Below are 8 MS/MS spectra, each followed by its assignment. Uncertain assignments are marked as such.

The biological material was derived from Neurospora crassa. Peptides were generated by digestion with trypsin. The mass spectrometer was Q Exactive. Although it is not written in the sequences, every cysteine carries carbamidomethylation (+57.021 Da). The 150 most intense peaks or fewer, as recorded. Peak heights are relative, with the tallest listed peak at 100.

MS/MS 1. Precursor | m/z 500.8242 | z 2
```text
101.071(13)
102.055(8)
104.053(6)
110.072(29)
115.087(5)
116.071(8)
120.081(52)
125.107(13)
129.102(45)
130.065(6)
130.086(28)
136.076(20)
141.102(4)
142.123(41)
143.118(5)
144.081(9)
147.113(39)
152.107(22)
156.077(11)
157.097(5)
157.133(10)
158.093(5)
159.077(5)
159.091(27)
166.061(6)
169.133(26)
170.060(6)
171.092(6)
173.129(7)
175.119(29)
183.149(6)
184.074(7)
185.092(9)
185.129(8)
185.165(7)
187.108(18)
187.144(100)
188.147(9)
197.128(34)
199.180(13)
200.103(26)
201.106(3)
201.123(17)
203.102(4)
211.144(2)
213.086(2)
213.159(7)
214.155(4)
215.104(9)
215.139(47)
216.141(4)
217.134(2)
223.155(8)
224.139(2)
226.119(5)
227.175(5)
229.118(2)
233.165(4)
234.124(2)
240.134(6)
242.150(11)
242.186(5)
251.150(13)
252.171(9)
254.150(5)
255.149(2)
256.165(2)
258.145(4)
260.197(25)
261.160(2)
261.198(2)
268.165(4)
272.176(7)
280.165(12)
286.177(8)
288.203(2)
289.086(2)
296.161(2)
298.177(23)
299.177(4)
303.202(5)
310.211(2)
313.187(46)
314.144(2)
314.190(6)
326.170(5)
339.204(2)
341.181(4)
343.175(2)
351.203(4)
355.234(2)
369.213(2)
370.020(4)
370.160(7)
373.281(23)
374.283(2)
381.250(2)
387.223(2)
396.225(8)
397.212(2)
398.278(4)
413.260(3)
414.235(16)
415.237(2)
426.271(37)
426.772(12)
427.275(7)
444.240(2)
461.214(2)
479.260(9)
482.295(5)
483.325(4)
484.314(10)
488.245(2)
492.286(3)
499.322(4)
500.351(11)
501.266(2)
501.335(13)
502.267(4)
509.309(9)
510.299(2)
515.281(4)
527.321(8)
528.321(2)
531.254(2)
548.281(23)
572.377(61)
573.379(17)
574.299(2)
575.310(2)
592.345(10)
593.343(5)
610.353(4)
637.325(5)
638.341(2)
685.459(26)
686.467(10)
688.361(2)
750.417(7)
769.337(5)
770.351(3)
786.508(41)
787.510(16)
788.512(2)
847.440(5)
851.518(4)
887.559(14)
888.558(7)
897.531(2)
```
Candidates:
1. LTTIAQLLK, 99%
Mods: none; Formula: C46H85N11O13; Theoretical neutral mass: 999.6328 Da; From protein: Vacuolar protein sorting protein Vps66 (NCU04580, Q1K657); Position in protein: 166-174
Annotated peaks: 101.071 [immonium Q] | 129.102 [y(1)-H2O] | 130.086 [y(1)-NH3] | 147.113 [y(1)] | 187.144 [a(2)] | 188.147 [a(2) 13C] | 197.128 [b(2)-H2O] | 215.139 [b(2)] | 216.141 [b(2) 13C] | 242.186 [y(2)-H2O] | 260.197 [y(2)] | 261.198 [y(2) 13C] | 268.165 [TIA-H2O internal] | 286.177 [TIA internal] | 298.177 [b(3)-H2O] | 299.177 [b(3)-H2O 13C] | 313.187 [IAQ internal] | 314.190 [IAQ internal 13C] | 355.234 [QLL internal] | 373.281 [y(3)] | 374.283 [y(3) 13C] | 387.223 [TTIA internal] | 414.235 [TIAQ internal] | 415.237 [TIAQ internal 13C] | 426.271 [IAQL internal] | 427.275 [IAQL internal 13C] | 482.295 [b(5)-H2O] | 484.314 [y(4)-NH3] | 572.377 [y(5)] | 573.379 [y(5) 13C] | 610.353 [b(6)-H2O] | 685.459 [y(6)] | 686.467 [y(6) 13C] | 786.508 [y(7)] | 787.510 [y(7) 13C] | 788.512 [y(7) 13C2] | 887.559 [y(8)] | 888.558 [y(8) 13C]

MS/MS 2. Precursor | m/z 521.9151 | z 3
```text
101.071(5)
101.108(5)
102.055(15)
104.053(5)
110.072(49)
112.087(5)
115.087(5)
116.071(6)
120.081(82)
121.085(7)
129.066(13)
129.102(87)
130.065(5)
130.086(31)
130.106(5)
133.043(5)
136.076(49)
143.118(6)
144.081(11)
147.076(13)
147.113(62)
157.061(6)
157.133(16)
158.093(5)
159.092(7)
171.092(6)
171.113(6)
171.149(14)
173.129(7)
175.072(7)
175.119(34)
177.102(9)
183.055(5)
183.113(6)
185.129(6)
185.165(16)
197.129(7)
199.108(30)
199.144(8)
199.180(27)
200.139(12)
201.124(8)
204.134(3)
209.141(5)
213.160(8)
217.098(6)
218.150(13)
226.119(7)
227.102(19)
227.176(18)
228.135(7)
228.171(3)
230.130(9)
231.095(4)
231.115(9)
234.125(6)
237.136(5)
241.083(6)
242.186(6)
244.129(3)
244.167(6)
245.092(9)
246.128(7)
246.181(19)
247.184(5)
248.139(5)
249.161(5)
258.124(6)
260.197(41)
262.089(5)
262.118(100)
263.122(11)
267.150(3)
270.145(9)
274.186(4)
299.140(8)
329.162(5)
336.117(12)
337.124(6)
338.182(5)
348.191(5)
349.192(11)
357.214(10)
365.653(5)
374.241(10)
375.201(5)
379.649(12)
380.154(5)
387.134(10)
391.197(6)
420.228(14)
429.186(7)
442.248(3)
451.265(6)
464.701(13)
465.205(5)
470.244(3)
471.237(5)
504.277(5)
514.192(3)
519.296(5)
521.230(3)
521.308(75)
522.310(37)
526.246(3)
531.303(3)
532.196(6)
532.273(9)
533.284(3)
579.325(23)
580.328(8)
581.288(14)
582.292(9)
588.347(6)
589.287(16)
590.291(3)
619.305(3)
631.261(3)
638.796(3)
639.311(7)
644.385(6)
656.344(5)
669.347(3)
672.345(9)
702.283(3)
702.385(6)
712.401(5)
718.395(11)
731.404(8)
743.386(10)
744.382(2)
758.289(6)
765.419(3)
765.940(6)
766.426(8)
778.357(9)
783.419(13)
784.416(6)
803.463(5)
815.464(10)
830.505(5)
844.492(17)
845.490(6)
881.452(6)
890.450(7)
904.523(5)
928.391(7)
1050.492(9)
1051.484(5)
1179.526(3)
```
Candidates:
1. SSIPECFSHVAMAK, 99%
Mods: only the fixed ones; Formula: C67H106N18O21S2; Theoretical neutral mass: 1562.7221 Da; From protein: Translation initiation factor eIF2B subunit delta (NCU01468, Q7RXW3); Position in protein: 128-141
Annotated peaks: 101.108 [immonium K] | 102.055 [immonium E] | 104.053 [immonium M] | 110.072 [immonium H] | 120.081 [immonium F] | 121.085 [immonium F 13C] | 129.102 [y(1)-H2O] | 130.086 [y(1)-NH3] | 130.106 [y(1)-H2O 13C] | 133.043 [immonium C(cam)] | 147.076 [a(2)] | 147.113 [y(1)] | 157.061 [b(2)-H2O] | 175.072 [b(2)] | 200.139 [y(2)-H2O] | 201.124 [y(2)-NH3] | 218.150 [y(2)] | 270.145 [b(3)-H2O] | 349.192 [y(3)] | 387.134 [PEC internal] | 420.228 [y(4)] | 471.237 [FSHV internal] | 519.296 [y(5)] | 532.196 [CFSH internal] | 638.796 [y(11)^2] | 656.344 [y(6)] | 743.386 [y(7)] | 758.289 [PECFSH internal] | 890.450 [y(8)] | 1050.492 [y(9)] | 1179.526 [y(10)]

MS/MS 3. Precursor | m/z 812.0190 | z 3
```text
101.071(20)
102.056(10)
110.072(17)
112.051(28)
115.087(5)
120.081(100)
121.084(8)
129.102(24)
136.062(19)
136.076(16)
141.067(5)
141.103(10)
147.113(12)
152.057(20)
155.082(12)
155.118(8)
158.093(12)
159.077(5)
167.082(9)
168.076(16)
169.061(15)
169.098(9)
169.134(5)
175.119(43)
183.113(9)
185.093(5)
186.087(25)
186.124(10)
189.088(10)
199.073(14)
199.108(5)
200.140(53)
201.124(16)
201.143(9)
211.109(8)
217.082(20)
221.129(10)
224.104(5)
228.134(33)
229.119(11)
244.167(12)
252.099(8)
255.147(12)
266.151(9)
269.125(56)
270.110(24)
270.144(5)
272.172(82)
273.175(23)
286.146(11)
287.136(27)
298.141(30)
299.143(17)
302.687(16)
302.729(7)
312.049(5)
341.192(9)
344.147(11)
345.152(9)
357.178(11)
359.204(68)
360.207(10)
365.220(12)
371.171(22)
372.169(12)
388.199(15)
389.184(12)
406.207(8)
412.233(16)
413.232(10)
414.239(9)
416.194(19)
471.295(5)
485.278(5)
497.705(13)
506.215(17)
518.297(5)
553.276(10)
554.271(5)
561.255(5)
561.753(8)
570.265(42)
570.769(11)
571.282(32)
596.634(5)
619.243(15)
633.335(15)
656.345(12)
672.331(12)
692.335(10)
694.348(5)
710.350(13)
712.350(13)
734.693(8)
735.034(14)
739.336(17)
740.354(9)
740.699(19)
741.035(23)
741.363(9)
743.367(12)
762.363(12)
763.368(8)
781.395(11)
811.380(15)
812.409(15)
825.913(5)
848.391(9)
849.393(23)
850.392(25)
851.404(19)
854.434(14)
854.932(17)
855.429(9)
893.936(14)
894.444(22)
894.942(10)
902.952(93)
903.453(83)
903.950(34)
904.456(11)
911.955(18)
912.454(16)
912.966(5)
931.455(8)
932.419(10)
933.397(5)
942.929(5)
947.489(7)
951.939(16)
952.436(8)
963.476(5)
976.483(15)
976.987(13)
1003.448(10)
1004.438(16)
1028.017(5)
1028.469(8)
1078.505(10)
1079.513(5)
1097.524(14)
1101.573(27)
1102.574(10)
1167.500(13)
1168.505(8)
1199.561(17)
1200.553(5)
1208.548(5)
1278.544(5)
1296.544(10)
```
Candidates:
1. QGTFPGNLSRT[Phospho]PS[Phospho]STATPDSPR, 40%
2. QGTFPGNLS[Phospho]RTPS[Phospho]STATPDSPR, 25%
3. QGTFPGNLS[Phospho]RT[Phospho]PSSTATPDSPR, 10%
4. QGTFPGNLSRT[Phospho]PSS[Phospho]TATPDSPR, 5%
From protein: MIF4G domain-containing protein (NCU07868, U9WGE0); Position in protein: 1045-1066
Annotated peaks under the best match: 101.071 [a(1)] | 120.081 [immonium F] | 121.084 [immonium F 13C] | 158.093 [a(2)] | 168.076 [b(2)-H2O] | 169.061 [b(2)-NH3] | 175.119 [y(1)] | 186.087 [b(2)] | 255.147 [y(2)-NH3] | 269.125 [b(3)-H2O] | 270.110 [b(3)-NH3] | 270.144 [ATP internal] | 272.172 [y(2)] | 273.175 [y(2) 13C] | 286.146 [y(5)^2] | 287.136 [b(3)] | 341.192 [y(3)-H2O] | 359.204 [y(3)] | 360.207 [y(3) 13C] | 416.194 [b(4)-H2O] | 553.276 [y(5)-H2O] | 570.265 [b(6)-H2O] | 571.282 [y(5)] | 672.331 [y(6)] | 743.367 [y(7)] | 931.455 [y(9)] | 951.939 [y(18)-H3PO4^2] | 952.436 [y(18)-H3PO4^2 13C] | 1097.524 [y(11)-H3PO4] | 1278.544 [y(12)-H3PO4]

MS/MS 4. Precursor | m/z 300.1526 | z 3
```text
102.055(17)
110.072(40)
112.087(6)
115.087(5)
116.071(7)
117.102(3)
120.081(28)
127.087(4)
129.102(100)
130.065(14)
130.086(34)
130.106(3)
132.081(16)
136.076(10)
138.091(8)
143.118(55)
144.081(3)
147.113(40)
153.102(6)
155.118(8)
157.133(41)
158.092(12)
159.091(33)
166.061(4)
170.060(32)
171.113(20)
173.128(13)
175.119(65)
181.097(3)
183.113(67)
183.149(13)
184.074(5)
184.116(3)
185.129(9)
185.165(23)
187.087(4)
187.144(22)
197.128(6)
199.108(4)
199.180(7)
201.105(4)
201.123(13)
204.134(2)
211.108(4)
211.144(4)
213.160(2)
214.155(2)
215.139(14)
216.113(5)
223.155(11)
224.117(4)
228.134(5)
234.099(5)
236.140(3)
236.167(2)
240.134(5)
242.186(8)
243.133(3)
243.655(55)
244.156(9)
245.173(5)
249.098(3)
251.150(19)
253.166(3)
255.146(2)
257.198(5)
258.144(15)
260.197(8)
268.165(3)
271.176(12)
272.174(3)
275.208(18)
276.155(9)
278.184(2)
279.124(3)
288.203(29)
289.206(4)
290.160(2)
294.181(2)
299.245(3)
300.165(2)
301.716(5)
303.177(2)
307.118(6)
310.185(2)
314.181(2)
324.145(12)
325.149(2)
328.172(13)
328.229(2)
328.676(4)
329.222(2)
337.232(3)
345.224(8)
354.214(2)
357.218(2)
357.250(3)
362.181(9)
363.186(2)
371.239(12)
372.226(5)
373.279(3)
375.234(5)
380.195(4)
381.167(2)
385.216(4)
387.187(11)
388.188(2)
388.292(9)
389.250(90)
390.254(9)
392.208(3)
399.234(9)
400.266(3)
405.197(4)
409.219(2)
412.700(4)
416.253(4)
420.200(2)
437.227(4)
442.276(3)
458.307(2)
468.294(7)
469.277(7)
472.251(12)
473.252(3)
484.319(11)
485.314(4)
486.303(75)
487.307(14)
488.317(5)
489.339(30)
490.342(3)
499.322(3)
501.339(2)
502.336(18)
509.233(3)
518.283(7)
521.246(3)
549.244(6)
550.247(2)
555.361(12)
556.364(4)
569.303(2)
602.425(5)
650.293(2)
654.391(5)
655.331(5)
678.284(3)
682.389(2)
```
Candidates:
1. GWHLEEK, 90%
Mods: none; Formula: C41H59N11O12; Theoretical neutral mass: 897.4345 Da; From protein: Malate synthase, glyoxysomal (acu-9, P28345); Position in protein: 171-177
Annotated peaks: 102.055 [immonium E] | 110.072 [immonium H] | 129.102 [y(1)-H2O] | 130.086 [y(1)-NH3] | 130.106 [y(1)-H2O 13C] | 147.113 [y(1)] | 159.091 [immonium W] | 216.113 [a(2)] | 258.144 [y(2)-H2O] | 276.155 [y(2)] | 328.172 [y(5)^2] | 328.676 [y(5)^2 13C] | 381.167 [b(3)] | 387.187 [y(3)-H2O] | 388.188 [y(3)-H2O 13C] | 405.197 [y(3)] | 412.700 [y(6)-NH3^2] | 518.283 [y(4)] | 655.331 [y(5)]

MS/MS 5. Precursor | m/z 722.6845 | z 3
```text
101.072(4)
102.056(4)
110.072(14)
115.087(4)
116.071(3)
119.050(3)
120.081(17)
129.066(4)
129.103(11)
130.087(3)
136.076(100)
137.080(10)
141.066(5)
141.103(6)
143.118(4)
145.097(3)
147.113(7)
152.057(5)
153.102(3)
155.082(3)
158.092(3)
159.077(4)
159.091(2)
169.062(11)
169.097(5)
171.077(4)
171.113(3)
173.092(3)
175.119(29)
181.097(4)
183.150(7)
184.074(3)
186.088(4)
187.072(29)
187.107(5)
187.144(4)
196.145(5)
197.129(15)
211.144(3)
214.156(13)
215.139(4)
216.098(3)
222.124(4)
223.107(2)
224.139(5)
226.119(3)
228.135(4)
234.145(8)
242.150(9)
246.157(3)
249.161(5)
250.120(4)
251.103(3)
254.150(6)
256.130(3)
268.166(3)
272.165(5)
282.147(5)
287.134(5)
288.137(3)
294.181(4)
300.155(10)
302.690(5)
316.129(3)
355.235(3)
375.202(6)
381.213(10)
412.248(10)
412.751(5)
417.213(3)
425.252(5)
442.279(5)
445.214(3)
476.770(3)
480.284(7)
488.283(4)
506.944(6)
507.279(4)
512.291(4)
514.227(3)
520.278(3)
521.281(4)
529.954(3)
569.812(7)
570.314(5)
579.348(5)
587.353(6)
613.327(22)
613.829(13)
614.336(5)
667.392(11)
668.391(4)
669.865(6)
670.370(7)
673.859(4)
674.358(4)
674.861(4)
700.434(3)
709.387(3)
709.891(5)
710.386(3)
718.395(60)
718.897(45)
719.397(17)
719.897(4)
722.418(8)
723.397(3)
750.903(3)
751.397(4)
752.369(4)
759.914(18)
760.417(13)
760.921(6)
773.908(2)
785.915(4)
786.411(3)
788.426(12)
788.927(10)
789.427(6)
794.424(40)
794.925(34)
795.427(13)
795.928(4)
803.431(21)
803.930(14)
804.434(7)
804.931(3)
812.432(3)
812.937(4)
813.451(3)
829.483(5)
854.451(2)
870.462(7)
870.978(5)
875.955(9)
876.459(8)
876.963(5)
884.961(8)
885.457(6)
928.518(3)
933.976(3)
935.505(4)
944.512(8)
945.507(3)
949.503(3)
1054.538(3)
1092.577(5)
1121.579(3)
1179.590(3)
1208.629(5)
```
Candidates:
1. EGLYST[Phospho]PLSWERPQPGLR, 98%
Mods: phosphorylation on T6; Formula: C94H145N26O31P; Theoretical neutral mass: 2165.0307 Da; From protein: BHLH domain-containing protein (NCU05970, Q7RU12); Position in protein: 243-260
Annotated peaks: 101.072 [immonium Q] | 102.056 [a(1)] | 136.076 [immonium Y] | 137.080 [immonium Y 13C] | 143.118 [GL-CO internal] | 155.082 [PG internal] | 158.092 [y(1)-NH3] | 159.077 [a(2)] | 159.091 [immonium W] | 169.062 [b(2)-H2O] | 171.113 [GL internal] | 175.119 [y(1)] | 183.150 [PL-CO internal] | 187.072 [b(2)] | 211.144 [PL internal] | 223.107 [YS-CO internal] | 226.119 [PQ internal] | 251.103 [YS internal] | 268.166 [PGL internal] | 272.165 [a(3)] | 282.147 [b(3)-H2O] | 288.137 [WE-CO internal] | 300.155 [b(3)] | 316.129 [WE internal] | 412.248 [y(7)^2] | 412.751 [y(7)^2 13C] | 425.252 [y(4)-NH3] | 442.279 [y(4)] | 445.214 [b(4)-H2O] | 476.770 [y(8)^2] | 569.812 [y(9)^2] | 570.314 [y(9)^2 13C] | 613.327 [y(10)^2] | 613.829 [y(10)^2 13C] | 614.336 [y(10)^2 13C2] | 667.392 [y(6)] | 668.391 [y(6) 13C] | 669.865 [y(11)^2] | 670.370 [y(11)^2 13C] | 709.387 [y(12)-H2O^2] | 709.891 [y(12)-NH3^2] | 710.386 [y(12)-NH3^2 13C] | 718.395 [y(12)^2] | 718.897 [y(12)^2 13C] | 719.397 [y(12)^2 13C2] | 719.897 [y(12)^2 13C3] | 759.914 [y(13)-H3PO4^2] | 760.417 [y(13)-H3PO4^2 13C] | 760.921 [y(13)-H3PO4^2 13C2] | 803.431 [y(14)-H3PO4^2] | 803.930 [y(14)-H3PO4^2 13C] | 804.434 [y(14)-H3PO4^2 13C2] | 804.931 [y(14)-H3PO4^2 13C3] | 884.961 [y(15)-H3PO4^2] | 885.457 [y(15)-H3PO4^2 13C] | 935.505 [y(8)-NH3] | 1121.579 [y(9)-NH3] | 1208.629 [y(10)-NH3]

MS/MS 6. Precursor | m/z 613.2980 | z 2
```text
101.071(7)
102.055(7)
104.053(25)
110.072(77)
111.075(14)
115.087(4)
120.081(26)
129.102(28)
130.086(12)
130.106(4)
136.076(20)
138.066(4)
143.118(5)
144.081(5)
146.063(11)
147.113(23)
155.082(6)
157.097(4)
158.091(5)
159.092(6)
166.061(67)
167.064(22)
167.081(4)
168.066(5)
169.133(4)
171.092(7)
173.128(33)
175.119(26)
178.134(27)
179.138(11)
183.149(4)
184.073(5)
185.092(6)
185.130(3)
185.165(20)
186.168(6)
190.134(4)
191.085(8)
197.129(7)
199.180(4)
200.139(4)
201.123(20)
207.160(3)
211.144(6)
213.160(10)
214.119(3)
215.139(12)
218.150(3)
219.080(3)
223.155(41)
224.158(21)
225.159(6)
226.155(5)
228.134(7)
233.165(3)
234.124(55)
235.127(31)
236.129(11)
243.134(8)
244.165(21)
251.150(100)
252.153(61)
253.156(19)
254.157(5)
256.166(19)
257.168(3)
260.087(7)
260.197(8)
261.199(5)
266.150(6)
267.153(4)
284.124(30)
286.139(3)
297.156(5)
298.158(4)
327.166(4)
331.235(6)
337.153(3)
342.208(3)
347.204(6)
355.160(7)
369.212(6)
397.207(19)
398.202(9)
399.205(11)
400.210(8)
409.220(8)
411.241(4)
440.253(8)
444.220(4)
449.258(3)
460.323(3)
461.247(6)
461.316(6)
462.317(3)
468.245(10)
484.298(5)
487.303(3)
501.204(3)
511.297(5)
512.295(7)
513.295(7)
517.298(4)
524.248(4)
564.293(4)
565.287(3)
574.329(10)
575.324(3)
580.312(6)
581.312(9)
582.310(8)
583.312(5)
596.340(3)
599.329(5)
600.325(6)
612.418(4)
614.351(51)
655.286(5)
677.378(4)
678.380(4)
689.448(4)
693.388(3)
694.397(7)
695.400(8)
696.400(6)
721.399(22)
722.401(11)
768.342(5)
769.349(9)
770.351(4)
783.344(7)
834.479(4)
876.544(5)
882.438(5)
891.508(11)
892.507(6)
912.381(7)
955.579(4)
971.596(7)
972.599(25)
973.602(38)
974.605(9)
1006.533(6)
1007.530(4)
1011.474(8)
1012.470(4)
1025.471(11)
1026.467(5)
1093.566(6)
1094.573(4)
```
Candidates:
1. TVLEQMDSFR, 90%
Mods: none; Formula: C52H84N14O18S; Theoretical neutral mass: 1224.5809 Da; From protein: Isoleucine--tRNA ligase, mitochondrial (NCU00920, Q7SFC7); Position in protein: 130-139
Annotated peaks: 101.071 [immonium Q] | 102.055 [immonium E] | 104.053 [immonium M] | 120.081 [immonium F] | 158.091 [y(1)-NH3] | 173.128 [a(2)] | 175.119 [y(1)] | 201.123 [b(2)] | 409.220 [y(3)] | 524.248 [y(4)] | 655.286 [y(5)] | 783.344 [y(6)] | 912.381 [y(7)] | 1025.471 [y(8)] | 1026.467 [y(8) 13C]

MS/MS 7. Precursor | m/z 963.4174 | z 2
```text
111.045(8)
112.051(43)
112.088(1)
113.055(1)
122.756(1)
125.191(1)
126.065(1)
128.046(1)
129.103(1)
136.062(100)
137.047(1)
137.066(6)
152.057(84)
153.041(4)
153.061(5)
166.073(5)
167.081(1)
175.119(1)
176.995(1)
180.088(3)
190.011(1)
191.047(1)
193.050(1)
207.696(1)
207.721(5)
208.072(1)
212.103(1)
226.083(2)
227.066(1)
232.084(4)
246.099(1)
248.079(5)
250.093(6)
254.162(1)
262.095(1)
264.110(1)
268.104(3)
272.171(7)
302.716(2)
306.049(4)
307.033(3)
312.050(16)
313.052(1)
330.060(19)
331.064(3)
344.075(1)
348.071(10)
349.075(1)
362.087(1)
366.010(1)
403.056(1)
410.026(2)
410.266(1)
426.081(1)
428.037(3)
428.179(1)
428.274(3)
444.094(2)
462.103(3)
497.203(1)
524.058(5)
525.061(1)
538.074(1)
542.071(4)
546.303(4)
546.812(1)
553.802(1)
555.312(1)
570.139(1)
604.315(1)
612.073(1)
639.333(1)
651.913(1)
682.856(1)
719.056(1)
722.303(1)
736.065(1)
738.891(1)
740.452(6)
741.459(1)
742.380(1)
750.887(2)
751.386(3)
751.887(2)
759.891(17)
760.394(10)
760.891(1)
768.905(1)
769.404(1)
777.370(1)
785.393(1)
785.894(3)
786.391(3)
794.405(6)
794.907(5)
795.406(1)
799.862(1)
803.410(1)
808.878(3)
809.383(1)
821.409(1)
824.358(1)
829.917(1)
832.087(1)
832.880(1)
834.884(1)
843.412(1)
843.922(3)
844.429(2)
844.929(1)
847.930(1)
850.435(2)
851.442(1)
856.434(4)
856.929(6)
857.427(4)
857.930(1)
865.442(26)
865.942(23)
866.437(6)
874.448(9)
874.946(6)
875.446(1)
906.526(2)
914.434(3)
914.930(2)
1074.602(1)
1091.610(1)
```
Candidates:
1. AAS[Phospho]PGSADNAPS[Phospho]PSKRPR, 85%
Mods: phosphorylation on S3 and phosphorylation on S12; Formula: C72H122N26O32P2; Theoretical neutral mass: 1924.8194 Da; From protein: SOM1 protein (NCU05791, V5IKI4); Position in protein: 263-280
Annotated peaks: 112.088 [immonium R-NH3] | 175.119 [y(1)] | 212.103 [b(3)-H3PO4] | 254.162 [y(2)-H2O] | 272.171 [y(2)] | 428.274 [y(3)] | 546.303 [y(10)-H3PO4^2] | 639.333 [y(12)-H3PO4^2] | 682.856 [y(13)-H3PO4^2] | 740.452 [y(6)] | 741.459 [y(6) 13C] | 759.891 [y(15)-H3PO4^2] | 760.394 [y(15)-H3PO4^2 13C] | 760.891 [y(15)-H3PO4^2 13C2] | 808.878 [y(15)^2] | 809.383 [y(15)^2 13C] | 824.358 [b(10)-H3PO4] | 906.526 [y(8)-H3PO4] | 914.434 [p-H3PO4^2] | 914.930 [p-H3PO4^2 13C] | 1091.610 [y(10)-H3PO4]

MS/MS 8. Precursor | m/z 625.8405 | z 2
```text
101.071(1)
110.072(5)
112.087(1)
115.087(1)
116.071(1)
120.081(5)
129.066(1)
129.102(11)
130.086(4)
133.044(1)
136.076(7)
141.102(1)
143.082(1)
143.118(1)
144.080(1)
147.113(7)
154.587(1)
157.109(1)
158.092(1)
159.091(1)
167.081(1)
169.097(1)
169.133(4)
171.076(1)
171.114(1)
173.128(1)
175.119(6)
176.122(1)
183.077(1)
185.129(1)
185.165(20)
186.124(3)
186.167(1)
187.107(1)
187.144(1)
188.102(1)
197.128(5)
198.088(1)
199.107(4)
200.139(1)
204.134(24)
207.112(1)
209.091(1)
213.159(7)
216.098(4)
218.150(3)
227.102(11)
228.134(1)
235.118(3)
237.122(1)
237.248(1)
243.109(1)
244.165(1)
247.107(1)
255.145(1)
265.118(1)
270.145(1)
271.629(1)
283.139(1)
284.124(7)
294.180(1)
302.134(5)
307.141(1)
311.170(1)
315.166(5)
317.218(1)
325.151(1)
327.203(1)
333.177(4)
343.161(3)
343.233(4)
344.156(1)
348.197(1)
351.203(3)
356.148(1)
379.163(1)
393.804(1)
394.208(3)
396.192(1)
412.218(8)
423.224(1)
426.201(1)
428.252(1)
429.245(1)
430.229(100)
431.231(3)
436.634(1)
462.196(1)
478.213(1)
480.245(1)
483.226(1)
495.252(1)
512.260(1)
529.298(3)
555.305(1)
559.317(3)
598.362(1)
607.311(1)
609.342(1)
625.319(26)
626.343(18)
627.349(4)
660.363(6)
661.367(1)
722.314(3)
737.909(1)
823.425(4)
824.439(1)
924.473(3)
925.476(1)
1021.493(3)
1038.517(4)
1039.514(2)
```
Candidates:
1. VLNTYTNQVAK, 99%
Mods: none; Formula: C55H91N15O18; Theoretical neutral mass: 1249.6667 Da; From protein: Peptidyl-prolyl cis-trans isomerase-like 1 (NCU09819, Q7SCP8); Position in protein: 373-383
Annotated peaks: 101.071 [immonium Q] | 129.102 [y(1)-H2O] | 130.086 [y(1)-NH3] | 136.076 [immonium Y] | 147.113 [y(1)] | 185.165 [a(2)] | 186.167 [a(2) 13C] | 200.139 [y(2)-H2O] | 213.159 [b(2)] | 218.150 [y(2)] | 317.218 [y(3)] | 327.203 [b(3)] | 344.156 [TNQ internal] | 379.163 [NTY internal] | 412.218 [y(7)^2] | 428.252 [b(4)] | 559.317 [y(5)] | 660.363 [y(6)] | 661.367 [y(6) 13C] | 823.425 [y(7)] | 924.473 [y(8)] | 925.476 [y(8) 13C] | 1021.493 [y(9)-NH3] | 1038.517 [y(9)] | 1039.514 [y(9) 13C]